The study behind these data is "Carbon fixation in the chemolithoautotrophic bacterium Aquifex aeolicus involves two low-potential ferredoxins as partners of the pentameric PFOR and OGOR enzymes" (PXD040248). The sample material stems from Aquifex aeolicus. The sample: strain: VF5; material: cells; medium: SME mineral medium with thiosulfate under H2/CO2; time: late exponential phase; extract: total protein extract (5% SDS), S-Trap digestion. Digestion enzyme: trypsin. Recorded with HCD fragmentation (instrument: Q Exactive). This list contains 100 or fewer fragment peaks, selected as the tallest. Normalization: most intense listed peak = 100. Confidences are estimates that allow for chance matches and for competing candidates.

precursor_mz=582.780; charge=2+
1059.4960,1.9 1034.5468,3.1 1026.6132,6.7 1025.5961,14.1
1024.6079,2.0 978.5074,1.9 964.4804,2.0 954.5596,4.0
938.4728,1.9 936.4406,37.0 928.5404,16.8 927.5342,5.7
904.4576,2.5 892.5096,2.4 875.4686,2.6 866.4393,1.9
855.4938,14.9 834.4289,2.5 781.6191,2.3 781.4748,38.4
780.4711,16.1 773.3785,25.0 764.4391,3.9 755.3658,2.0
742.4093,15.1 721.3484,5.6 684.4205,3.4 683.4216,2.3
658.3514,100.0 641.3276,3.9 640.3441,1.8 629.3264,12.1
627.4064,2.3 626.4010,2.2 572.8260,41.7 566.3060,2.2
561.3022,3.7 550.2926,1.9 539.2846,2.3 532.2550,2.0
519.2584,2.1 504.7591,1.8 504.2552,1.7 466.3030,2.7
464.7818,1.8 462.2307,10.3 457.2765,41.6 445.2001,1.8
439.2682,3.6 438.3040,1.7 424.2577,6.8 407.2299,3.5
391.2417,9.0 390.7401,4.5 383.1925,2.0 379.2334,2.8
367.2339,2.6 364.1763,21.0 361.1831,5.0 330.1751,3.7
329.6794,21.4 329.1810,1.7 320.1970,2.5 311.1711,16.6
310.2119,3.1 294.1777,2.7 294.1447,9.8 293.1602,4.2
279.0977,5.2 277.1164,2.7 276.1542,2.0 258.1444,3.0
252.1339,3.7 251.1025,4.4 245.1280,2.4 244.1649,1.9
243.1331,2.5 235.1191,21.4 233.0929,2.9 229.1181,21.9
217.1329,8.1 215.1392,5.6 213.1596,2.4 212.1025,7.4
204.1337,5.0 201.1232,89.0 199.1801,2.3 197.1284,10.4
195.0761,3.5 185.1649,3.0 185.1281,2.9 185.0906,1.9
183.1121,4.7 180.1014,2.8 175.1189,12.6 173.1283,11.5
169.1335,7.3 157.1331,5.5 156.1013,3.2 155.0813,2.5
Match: DIYDPVTGER
Est. probability: 99%
Elemental formula: C50H77N13O19; Calculated monoisotopic mass: 1163.5459 Da; Bonds covered: 7 of 9; Protein's organism: Aquifex aeolicus; Observed mass: 1163.545 Da; Peptide ends: one end was not made by the enzyme
What each peak is: 658.35: y6 | 201.12: a2 | 936.44: y8 | 773.38: y7 | 229.12: b2 | 329.68: y6^2 | 175.12: y1 | 462.23: y4 | 361.18: y3 | 641.33: y6-NH3 | 561.30: y5 | 258.14: internal VTG | 755.37: y7-H2O | 640.34: y6-H2O | 445.20: y4-NH3